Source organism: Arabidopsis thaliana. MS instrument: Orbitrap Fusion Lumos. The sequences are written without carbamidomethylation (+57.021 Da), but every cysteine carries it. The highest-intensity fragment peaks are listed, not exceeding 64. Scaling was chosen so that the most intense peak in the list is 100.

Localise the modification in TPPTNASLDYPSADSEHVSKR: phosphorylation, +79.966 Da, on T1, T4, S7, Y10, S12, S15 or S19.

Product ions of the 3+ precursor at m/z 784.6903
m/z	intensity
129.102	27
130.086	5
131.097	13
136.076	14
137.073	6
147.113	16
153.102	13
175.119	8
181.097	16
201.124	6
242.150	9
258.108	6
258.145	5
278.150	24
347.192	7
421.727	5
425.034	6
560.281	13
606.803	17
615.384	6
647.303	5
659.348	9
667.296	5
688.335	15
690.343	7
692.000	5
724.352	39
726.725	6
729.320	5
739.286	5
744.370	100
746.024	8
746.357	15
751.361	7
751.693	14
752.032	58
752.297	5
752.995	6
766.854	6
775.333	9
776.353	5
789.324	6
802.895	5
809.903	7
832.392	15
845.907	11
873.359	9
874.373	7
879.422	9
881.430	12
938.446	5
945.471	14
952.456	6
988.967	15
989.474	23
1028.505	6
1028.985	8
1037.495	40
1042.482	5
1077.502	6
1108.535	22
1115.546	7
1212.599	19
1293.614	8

The modification sits at T1, so the peptide is T(+79.97)PPTNASLDYPSADSEHVSKR. Judged by y18++ at 988.967 and y19++ at 1037.495, the fit is to T1 and not to T4. Checked against y16++ at 881.430, y18++ at 988.967 and y19++ at 1037.495: T1 fits, no fit for S7. Take y12++ at 688.335, y18++ at 988.967 and y19++ at 1037.495: this evidence fits T1 and not Y10.

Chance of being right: 0.99
Fragment assignments:
136.076,immonium Y
175.119,y1
181.097,b2-H3PO4
278.150,b3-H3PO4
421.727,y7++
606.803,y11++
688.335,y12++
692.000,y19+++
724.352,y20+++
752.032,precursor-H3PO4+++
845.907,y15++
879.422,b9-H3PO4
881.430,y16++
938.446,y17++
988.967,y18++
989.474,y18++ M+1
1028.505,y9
1028.985,y19-NH3++
1037.495,y19++
1042.482,b10-H3PO4
1077.502,y20-NH3++
1115.546,y10
1212.599,y11